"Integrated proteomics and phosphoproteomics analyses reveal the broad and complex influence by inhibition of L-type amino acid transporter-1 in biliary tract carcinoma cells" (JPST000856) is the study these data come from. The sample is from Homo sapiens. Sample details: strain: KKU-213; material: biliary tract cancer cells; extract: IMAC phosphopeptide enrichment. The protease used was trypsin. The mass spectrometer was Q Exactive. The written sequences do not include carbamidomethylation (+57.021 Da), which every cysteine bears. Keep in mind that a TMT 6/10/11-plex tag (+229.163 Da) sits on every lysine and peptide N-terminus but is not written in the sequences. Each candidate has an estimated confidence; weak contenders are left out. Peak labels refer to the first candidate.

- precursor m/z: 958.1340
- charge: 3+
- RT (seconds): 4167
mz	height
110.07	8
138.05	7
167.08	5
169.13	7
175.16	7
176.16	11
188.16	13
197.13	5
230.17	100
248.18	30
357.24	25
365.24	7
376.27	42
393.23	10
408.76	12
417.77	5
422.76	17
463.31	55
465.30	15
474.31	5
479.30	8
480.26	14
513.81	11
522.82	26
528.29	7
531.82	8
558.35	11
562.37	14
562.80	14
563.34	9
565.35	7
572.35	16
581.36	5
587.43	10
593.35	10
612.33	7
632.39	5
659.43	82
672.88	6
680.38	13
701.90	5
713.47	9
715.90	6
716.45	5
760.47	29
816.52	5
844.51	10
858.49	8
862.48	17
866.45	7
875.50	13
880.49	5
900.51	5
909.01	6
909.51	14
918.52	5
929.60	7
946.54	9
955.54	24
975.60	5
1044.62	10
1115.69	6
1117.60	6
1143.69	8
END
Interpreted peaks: 230.17: intact tag, 659.43: y4, 463.31: y2, 376.27: y1, 760.47: y5, 522.82: b6-H3PO4²⁺, 357.24: b3-H3PO4²⁺, 422.76: b4-H3PO4²⁺, 572.35: b7-H3PO4²⁺, 562.37: y3, 562.80: b6-H2O²⁺, 875.50: y6, 587.43: b1, 844.51: b4-H3PO4, 1044.62: b6-H3PO4, 946.54: y7, 713.47: b3-H3PO4, 1143.69: b7-H3PO4, 479.30: b5-H3PO4²⁺, 169.13: int. PV-CO, 612.33: b7-H2O²⁺, 528.29: b5²⁺, 1117.60: y9, 197.13: int. PV
Possible peptides:
* KGS[Phospho]MISVMS[Phospho]SEGNADTPVSK - toss-up
* KGS[Phospho]MISVMSS[Phospho]EGNADTPVSK - toss-up
Positional isomers that this scan does not fully resolve.
Source protein: Neurofibromin (NF1, P21359) | Species: Homo sapiens